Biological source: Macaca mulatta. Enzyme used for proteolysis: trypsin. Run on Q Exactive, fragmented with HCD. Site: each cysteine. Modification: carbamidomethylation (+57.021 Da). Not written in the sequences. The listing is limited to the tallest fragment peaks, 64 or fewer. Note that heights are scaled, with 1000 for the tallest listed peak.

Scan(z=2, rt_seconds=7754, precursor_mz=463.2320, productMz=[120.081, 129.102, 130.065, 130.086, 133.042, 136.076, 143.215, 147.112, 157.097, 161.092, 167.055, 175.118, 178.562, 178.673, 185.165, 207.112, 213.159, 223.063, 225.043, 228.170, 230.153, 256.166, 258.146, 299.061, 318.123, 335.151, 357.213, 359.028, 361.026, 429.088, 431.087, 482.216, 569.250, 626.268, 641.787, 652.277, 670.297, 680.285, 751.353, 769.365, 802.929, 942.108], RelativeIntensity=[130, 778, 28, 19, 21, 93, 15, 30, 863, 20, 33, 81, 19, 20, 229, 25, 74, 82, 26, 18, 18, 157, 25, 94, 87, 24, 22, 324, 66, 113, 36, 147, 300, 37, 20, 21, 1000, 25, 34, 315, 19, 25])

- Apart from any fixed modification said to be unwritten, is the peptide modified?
  Yes, as follows: carbamylation on the N-terminus.

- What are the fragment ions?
  175.118 = y1 +R, 335.151 = y2 +C, 482.216 = y3 +F, 569.250 = y4 +S, 670.297 = y5 +T, 769.365 = y6 +V, 157.097 = b1 +[Carbamyl]-L, 256.166 = b2 +V, 357.213 = b3 +T, 318.123 = y2-17, 129.102 = a1, 228.170 = a2, 120.081 = imm F, 133.042 = imm C(cam)

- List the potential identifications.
  - [Carbamyl]-LVTSFCR (85%)